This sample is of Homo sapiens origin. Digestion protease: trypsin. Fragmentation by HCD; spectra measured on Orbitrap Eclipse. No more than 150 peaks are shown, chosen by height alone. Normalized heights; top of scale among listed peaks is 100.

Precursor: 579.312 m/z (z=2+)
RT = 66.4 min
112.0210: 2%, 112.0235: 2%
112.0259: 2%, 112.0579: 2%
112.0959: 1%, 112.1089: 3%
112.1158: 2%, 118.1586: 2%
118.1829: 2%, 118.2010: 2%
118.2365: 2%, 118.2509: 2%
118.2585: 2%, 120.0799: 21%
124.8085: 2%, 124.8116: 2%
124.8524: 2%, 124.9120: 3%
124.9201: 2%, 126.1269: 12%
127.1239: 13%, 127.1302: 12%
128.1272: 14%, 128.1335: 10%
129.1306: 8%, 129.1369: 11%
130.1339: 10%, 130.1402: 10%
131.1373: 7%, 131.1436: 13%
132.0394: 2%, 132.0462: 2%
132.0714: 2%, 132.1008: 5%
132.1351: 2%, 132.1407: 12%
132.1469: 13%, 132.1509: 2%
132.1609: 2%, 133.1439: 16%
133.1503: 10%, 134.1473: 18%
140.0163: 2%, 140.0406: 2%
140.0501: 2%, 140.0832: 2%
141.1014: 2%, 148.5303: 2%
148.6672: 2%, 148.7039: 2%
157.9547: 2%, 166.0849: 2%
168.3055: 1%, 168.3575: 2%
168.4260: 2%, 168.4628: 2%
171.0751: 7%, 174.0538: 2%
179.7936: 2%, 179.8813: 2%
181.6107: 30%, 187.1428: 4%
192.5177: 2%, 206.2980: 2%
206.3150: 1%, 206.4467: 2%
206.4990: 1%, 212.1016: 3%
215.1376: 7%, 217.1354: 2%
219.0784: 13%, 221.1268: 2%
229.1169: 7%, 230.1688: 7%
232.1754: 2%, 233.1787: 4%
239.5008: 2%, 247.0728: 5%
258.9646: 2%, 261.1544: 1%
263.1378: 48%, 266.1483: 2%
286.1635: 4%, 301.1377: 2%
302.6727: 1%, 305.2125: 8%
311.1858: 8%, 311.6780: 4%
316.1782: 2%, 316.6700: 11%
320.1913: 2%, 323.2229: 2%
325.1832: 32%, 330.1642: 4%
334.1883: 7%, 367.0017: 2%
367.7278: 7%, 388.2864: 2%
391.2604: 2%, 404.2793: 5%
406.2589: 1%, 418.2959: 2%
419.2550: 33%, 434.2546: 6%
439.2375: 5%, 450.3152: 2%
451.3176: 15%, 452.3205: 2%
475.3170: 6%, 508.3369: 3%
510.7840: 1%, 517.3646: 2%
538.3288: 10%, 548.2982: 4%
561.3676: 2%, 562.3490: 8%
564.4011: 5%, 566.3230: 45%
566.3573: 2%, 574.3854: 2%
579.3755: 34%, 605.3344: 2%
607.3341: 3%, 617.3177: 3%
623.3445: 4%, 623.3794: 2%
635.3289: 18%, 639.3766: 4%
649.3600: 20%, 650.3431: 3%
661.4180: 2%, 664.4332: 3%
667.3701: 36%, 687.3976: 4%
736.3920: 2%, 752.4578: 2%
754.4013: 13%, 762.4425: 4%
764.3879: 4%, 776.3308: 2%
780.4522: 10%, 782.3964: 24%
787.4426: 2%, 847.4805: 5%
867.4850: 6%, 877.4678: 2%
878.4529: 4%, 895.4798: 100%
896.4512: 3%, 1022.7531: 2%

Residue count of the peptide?
7 amino acid residues.

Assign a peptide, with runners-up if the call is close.
  (tmtpro)-NFTLDMI, 90%

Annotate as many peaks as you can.
895.4798 = b5 | 263.1378 = y2 | 566.3230 = b2 | 667.3701 = b3 | 419.2550 = b1 | 120.0799 = immonium F | 649.3600 = b3-H2O | 134.1473 = reporter | 133.1439 = reporter | 128.1272 = reporter | 132.1469 = reporter | 127.1239 = reporter | 219.0784 = int(DM-CO) | 131.1436 = reporter | 132.1407 = reporter | 126.1269 = reporter | 127.1302 = reporter | 129.1369 = reporter | 133.1503 = reporter | 128.1335 = reporter | 130.1402 = reporter | 130.1339 = reporter | 780.4522 = b4 | 538.3288 = a2 | 129.1306 = reporter | 305.2125 = tag ion | 131.1373 = reporter | 215.1376 = int(TL) | 229.1169 = int(LD) | 867.4850 = a5 | 247.0728 = int(DM) | 878.4529 = b5-NH3 | 330.1642 = int(TLD) | 762.4425 = b4-H2O | 639.3766 = a3 | 187.1428 = int(TL-CO) | 650.3431 = b3-NH3 | 752.4578 = a4 | 877.4678 = b5-H2O | 132.1509 = reporter | 391.2604 = a1 | 132.1351 = reporter

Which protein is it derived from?
RNA-binding protein RO60 (RO60, P10155), residues 532 to 538.